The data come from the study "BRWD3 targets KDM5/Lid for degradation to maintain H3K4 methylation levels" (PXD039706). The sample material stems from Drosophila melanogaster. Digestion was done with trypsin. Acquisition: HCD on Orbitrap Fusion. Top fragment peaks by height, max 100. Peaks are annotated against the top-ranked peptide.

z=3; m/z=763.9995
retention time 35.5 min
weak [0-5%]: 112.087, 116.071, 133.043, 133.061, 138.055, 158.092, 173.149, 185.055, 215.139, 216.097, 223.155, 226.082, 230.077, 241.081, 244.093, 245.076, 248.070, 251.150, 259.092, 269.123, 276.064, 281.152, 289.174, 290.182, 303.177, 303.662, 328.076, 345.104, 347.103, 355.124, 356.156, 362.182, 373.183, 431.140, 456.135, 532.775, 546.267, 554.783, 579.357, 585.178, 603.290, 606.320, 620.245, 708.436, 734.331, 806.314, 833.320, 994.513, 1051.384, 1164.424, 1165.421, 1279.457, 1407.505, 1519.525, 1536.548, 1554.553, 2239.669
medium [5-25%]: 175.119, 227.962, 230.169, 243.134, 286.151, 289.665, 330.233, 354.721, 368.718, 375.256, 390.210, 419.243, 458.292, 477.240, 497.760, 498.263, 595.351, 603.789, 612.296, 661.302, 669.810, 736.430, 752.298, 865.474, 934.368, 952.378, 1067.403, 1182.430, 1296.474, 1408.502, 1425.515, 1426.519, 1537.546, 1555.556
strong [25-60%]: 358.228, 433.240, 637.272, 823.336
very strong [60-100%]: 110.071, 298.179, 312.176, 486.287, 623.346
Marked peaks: y(1) (175.119); y(2) (303.177); y(3) (390.210); y(4) (477.240); y(5) (637.272); y(6) (752.298); y(7) (823.336); y(8) (952.378); y(9) (1067.403); y(10) (1182.430); y(11) (1296.474); y(12) (1425.515); y(13) (1554.553); b(1) (358.228); b(2) (486.287); b(3) (623.346); b(3)^2+ (312.176); b(4) (736.430); b(4)^2+ (368.718); b(5) (865.474); b(5)^2+ (433.240); b(6) (994.513); b(6)^2+ (497.760); b(7)^2+ (554.783); b(8)^2+ (612.296); b(9)^2+ (669.810); b(10)^2+ (734.331); y(1)-NH3 (158.092); y(2)-NH3 (286.151); y(3)-NH3 (373.183); y(5)-NH3 (620.245); y(7)-NH3 (806.314); y(8)-H2O (934.368); y(10)-H2O (1164.424); y(11)-NH3 (1279.457); y(12)-H2O (1407.505); y(12)-NH3 (1408.502); y(13)-H2O (1536.548); y(13)-NH3 (1537.546); b(3)-NH3 (606.320); b(3)-NH3^2+ (303.662); b(7)-NH3^2+ (546.267); b(8)-H2O^2+ (603.290); b(9)-NH3^2+ (661.302); a(1) (330.233); a(2) (458.292); a(3) (595.351); a(4) (708.436); int LE-CO (215.139); int SQ (216.097); int HL-CO (223.155); int EN-H2O (226.082); int ND (230.077); int EE-H2O (241.081); int LE (243.134); int EN (244.093); int DE (245.076); int C(cam)S (248.070); int HL (251.150); int EE (259.092); int DC(cam) (276.064); int NDD (345.104); int ADC(cam) (347.103); int DDEA (431.140); H immonium (110.071); R-NH3 immonium (112.087); C(cam) immonium (133.043); intact tag (230.169); y(10)-H2O isotope (1165.421); y(12) isotope (1426.519)
Likeliest peptide: (tmt)-QQHLEENDDEADC(cam)SSQR (prob. 0.99)
Mods: a TMT 6/10/11-plex tag on the N-terminus and carbamidomethylation on C13
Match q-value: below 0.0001
Protein's organism: Drosophila melanogaster
Order taken from the database: none